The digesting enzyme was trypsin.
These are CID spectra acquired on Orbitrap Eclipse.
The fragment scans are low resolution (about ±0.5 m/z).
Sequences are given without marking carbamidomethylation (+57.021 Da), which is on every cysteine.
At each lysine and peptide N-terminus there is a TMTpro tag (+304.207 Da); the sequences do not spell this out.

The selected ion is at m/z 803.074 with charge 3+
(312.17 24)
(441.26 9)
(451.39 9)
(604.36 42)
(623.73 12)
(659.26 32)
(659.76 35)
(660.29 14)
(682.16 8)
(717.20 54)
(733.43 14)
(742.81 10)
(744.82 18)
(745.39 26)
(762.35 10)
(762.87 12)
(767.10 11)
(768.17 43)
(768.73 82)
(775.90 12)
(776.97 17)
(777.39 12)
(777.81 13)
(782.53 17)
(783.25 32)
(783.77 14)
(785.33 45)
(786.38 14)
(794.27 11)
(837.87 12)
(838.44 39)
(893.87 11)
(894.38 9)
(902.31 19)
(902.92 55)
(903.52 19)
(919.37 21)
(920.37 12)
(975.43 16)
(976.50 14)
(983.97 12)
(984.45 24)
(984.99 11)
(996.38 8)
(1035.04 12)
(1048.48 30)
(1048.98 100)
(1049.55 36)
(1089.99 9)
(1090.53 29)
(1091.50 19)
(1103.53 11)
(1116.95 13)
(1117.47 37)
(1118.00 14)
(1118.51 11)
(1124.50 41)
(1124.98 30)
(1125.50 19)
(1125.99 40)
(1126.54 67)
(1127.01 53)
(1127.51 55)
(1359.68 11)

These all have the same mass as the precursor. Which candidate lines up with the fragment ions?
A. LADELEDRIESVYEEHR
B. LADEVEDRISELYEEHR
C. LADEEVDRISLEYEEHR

Pick A, LADELEDRIESVYEEHR. Matched fragment ions of the b and y series: 17 for A, 12 for B and 12 for C.

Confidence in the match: 99%
Assignments: 1048.98 is b15 2+, 902.92 is y14 2+, 717.20 is y11 2+, 604.36 is b3, 1117.47 is b16 2+, 659.76 is y10 2+, 1090.53 is b7, 312.17 is y2, 984.45 is b14 2+, 919.37 is y7, 1091.50 is b7 isotope, 744.82 is b10 2+, 733.43 is b4, 837.87 is y13 2+ or b12 2+, 920.37 is y7 isotope, 623.73 is b8 2+, 1359.68 is b9, 441.26 is y3